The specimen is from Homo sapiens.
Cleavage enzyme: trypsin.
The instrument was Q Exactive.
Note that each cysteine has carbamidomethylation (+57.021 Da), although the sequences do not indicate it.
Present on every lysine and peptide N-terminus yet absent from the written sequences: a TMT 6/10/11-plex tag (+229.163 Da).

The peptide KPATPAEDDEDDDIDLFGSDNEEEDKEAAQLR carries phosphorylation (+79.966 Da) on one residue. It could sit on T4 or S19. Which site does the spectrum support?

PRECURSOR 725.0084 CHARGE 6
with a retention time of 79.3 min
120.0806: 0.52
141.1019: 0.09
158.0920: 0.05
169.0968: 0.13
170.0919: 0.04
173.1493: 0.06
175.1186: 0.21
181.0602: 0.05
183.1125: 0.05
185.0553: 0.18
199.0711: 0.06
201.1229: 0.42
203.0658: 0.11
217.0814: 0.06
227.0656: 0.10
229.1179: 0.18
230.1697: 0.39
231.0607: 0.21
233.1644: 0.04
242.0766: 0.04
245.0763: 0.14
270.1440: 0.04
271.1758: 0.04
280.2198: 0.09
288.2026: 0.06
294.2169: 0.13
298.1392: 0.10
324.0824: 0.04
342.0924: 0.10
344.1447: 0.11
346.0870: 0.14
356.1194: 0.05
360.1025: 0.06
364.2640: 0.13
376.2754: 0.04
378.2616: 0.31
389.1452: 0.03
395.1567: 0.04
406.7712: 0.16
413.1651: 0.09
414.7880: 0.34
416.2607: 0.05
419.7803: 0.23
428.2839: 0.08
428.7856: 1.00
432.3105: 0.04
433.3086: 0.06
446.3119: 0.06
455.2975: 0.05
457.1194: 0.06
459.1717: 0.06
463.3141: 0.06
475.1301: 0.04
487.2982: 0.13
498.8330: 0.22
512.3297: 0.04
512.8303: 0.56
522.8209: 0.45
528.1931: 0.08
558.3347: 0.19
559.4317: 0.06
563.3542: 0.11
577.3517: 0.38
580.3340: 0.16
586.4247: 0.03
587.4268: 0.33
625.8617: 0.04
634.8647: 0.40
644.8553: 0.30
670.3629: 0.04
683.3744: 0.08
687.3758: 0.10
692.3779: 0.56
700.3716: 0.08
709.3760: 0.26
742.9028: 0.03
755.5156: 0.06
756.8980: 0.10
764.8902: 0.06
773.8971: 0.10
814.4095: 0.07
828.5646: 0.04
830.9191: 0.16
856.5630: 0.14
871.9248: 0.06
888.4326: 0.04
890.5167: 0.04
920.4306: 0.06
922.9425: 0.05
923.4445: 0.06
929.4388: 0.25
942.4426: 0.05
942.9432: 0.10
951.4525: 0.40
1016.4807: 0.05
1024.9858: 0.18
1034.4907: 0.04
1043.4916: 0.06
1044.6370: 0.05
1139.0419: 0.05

The assignment to S19 agrees with b4++ at 428.7856, b6++ at 512.8303 and b9++ at 692.3779, while the assignment to T4 does not. It is on S19, making the peptide KPATPAEDDEDDDIDLFGS[+79.9663]DNEEEDKEAAQLR.

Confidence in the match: very strong
Annotation: y1 +R at 175.1186, y2 +L at 288.2026, y3 +Q at 416.2607, y4 +A at 487.2982, y5 +A at 558.3347, y6 +E at 687.3758, y7 +K at 1044.6370, y7++ at 522.8209, y8++ +D at 580.3340, y9++ +E at 644.8553, y10++ +E at 709.3760, y11++ +E at 773.8971, y12++ +N at 830.9191, y13++ +D at 888.4326, b1 +K at 587.4268, b1++ at 294.2169, b3 +PA at 755.5156, b3++ at 378.2616, b4 +T at 856.5630, b4++ at 428.7856, b6++ +PA at 512.8303, b7++ +E at 577.3517, b8++ +D at 634.8647, b9++ +D at 692.3779, b10++ +E at 756.8980, b11++ +D at 814.4095, b12++ +D at 871.9248, b13++ +D at 929.4388, b15++ +ID at 1043.4916, y1-NH3 at 158.0920, y2-NH3 at 271.1758, y10-H2O++ at 700.3716, y11-H2O++ at 764.8902, y14-H3PO4++ at 922.9425, y15-H3PO4++ at 951.4525, y16-H3PO4++ at 1024.9858, y18-H3PO4++ at 1139.0419, b4-H2O++ at 419.7803, b8-H2O++ at 625.8617, b9-H2O++ at 683.3744, b13-H2O++ at 920.4306, b15-H2O++ at 1034.4907, a1 at 559.4317, a4 at 828.5646, int PA-CO at 141.1019, int PA at 169.0968, int DI-CO at 201.1229, int DD-CO at 203.0658, int ED-CO at 217.0814, int ED-H2O at 227.0656, int DI at 229.1179, int DD at 231.0607, int ED at 245.0763, int PAT at 270.1440, int PAE at 298.1392, int EDD-H2O at 342.0924, int DDI at 344.1447, int DDD at 346.0870, int EDD at 360.1025, int PAED at 413.1651, int DDDI at 459.1717, int DDED at 475.1301, int PAEDD at 528.1931, imm F at 120.0806, cleaved tag at 230.1697, y14-H3PO4++ isotope at 923.4445